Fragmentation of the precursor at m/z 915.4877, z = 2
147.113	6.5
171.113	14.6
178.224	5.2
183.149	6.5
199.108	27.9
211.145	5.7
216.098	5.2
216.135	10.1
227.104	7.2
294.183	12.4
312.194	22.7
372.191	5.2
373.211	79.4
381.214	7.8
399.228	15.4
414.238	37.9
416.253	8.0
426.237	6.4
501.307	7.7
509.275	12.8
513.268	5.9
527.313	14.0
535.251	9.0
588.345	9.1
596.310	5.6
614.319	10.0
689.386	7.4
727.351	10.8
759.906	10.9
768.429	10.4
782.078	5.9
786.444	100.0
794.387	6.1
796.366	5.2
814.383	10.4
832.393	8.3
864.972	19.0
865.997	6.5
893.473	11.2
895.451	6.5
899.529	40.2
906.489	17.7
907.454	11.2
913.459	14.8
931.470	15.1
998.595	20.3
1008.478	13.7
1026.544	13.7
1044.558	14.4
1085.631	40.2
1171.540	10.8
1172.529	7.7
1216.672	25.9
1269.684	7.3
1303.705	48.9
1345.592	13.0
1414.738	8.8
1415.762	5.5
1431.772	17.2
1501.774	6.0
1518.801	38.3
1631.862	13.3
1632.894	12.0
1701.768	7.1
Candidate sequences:
1. TPLSQSMSVLPTSKPEK	near certain
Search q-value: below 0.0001
Protein's organism: Homo sapiens
Observed mass: 1828.961 Da
Order not shown by the fragments: P15-E16
Fragment matches:
- 786.444: y7
- 373.211: y3
- 1303.705: y12
- 1085.631: y10
- 899.529: y8
- 1518.801: y14
- 414.238: internal PTSK
- 199.108: b2
- 1216.672: y11
- 312.194: b3
- 998.595: y9
- 864.972: y16 2+
- 906.489: parent-H2O 2+
- 1431.772: y13
- 399.228: b4
- 931.470: b9
- 913.459: b9-H2O
- 171.113: a2
- 1044.558: b10
- 1026.544: b10-H2O
- 1631.862: y15
- 509.275: b5-H2O
- 294.183: b3-H2O
- 759.906: y14 2+
- 727.351: b7-H2O
- 768.429: y7-H2O
- 814.383: b8-H2O
- 216.135: internal SK
- 614.319: b6
- 588.345: y5
- 1414.738: y13-NH3
- 832.393: b8
- 381.214: b4-H2O
- 501.307: y4
- 689.386: y6
- 227.104: internal PE
- 147.113: y1
- 426.237: internal PLSQ
- 1501.774: y14-NH3
- 513.268: internal PLSQS
- 211.145: internal PL
- 596.310: b6-H2O
- 216.098: internal SQ

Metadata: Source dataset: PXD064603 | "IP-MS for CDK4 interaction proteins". The material is from Homo sapiens. Conditions of this sample: strain: HEK-293T; material: cells; genotype: Flag-CDK4 overexpression; treatment: anti-Flag immunoprecipitation; time: 48 h after transfection; extract: Flag M2-agarose pull-down, SDS-PAGE. Digestion: trypsin. MS/MS on Orbitrap Fusion Lumos, fragmentation by HCD.